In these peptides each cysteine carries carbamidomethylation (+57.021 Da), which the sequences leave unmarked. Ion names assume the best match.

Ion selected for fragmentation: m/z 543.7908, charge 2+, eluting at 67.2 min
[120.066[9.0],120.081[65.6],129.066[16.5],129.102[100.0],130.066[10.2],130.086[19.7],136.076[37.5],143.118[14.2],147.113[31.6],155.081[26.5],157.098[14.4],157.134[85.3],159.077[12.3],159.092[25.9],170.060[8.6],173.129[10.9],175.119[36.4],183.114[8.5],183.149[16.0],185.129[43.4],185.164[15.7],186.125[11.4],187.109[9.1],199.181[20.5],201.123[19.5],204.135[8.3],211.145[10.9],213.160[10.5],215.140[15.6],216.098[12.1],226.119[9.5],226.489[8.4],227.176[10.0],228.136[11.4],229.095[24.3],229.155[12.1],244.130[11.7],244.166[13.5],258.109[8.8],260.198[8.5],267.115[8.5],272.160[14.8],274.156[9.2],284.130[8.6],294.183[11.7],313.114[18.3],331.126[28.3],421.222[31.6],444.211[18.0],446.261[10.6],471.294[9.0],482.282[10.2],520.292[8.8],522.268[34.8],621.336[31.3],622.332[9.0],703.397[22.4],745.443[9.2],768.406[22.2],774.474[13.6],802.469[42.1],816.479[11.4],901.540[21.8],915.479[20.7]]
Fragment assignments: 120.08 is imm F, 129.10 is y1-H2O, 130.09 is y1-NH3, 147.11 is y1, 229.10 is internal GGN, 274.16 is b4-H2O 2+, 294.18 is y2, 522.27 is y5, 621.34 is y6, 622.33 is b5, 768.41 is y7, 915.48 is y8
Putative peptide: [Carbamyl]-KFFVGGNFK
How sure: possible
Runners-up: K[Carbamyl]FFVGGNFK, unlikely
Observed mass: 1085.567 Da

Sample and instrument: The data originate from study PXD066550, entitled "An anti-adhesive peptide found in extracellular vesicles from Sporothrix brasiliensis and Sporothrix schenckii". Sample: Sporothrix sp. The proteins had been digested by trypsin. Precursors were fragmented using HCD; instrument: Orbitrap Exploris 480.